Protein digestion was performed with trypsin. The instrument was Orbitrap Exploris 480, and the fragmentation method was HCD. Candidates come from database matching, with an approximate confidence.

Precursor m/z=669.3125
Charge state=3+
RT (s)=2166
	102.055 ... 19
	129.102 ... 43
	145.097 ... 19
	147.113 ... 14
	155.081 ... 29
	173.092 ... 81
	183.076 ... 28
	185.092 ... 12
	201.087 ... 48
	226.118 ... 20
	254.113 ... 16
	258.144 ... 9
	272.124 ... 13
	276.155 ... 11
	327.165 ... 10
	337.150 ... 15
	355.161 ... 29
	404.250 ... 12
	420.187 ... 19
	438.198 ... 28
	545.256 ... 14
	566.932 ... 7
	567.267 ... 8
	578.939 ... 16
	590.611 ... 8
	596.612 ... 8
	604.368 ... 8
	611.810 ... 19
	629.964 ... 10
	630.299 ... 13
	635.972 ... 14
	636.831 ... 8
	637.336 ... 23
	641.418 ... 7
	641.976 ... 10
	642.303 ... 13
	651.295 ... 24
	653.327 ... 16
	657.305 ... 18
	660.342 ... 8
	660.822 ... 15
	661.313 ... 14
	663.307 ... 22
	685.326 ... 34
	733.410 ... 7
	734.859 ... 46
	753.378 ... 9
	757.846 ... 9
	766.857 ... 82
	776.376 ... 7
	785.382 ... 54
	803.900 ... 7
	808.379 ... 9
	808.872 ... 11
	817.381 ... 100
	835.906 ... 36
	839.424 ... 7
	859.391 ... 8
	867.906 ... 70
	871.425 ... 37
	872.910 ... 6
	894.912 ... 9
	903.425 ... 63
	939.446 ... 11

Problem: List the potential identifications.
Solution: EAATTYM(ox)REGM(ox)ESIKEK
Estimated probability: 99%
Close rivals: nothing close

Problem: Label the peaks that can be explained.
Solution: y13²⁺ (817.381); y12²⁺ (766.857); a2 (173.092); y14²⁺ (867.906); y15²⁺ (903.425); y13-CH4SO²⁺ (785.382); b2 (201.087); y12-CH4SO²⁺ (734.859); y1-H2O (129.102); y15-CH4SO²⁺ (871.425); y14-CH4SO²⁺ (835.906); y11²⁺ (685.326); b4-H2O (355.161); b2-H2O (183.076); prec-H2O³⁺ (663.307); a1 (102.055); y10²⁺ (611.810); y11-CH4SO²⁺ (653.327); b3-H2O (254.113); y14³⁺ (578.939); y1 (147.113); b3 (272.124); y3 (404.250); y2 (276.155); y13-NH3²⁺ (808.872); y2-H2O (258.144); y15-NH3²⁺ (894.912); y13-H2O²⁺ (808.379); y12-H2O²⁺ (757.846); y5 (604.368); y14-NH3²⁺ (859.391); y6 (733.410)